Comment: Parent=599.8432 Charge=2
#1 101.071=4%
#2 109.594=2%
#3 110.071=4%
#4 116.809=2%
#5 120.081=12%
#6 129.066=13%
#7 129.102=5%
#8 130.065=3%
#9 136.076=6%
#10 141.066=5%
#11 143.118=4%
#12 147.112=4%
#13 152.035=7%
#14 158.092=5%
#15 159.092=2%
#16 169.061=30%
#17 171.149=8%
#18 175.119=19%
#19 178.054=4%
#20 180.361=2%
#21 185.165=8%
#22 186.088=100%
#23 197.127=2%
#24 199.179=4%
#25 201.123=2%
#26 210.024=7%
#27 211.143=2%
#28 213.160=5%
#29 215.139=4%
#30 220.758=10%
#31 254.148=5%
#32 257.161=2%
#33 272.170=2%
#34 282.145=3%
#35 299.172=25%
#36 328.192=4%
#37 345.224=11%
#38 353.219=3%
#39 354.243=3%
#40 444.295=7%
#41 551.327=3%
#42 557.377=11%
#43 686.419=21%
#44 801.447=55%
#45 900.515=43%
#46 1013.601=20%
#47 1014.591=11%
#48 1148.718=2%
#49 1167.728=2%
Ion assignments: 101.071 is Imm-Q | 158.092 is a2+ | 169.061 is b2-NH3+ | 175.119 is y1+ | 185.165 is internal-LV-CO | 186.088 is b2+ | 213.160 is internal-LV | 257.161 is y2-NH3+ | 282.145 is b3-NH3+ | 299.172 is b3+ | 345.224 is y3+ | 444.295 is y4+ | 557.377 is y5+ | 686.419 is y6+ | 801.447 is y7+ | 900.515 is y8+ | 1013.601 is y9+
Best candidate: GQLVDELVAVR (0.99)
Chemical formula: C52H91N15O17
Mass error: +0.1 ppm
Bonds covered: 8 of 10
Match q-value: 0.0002

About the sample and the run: Enzymatic digestion was performed using trypsin. The peptides were measured on Orbitrap Fusion. Note that fragments of known charge are reported as if singly charged.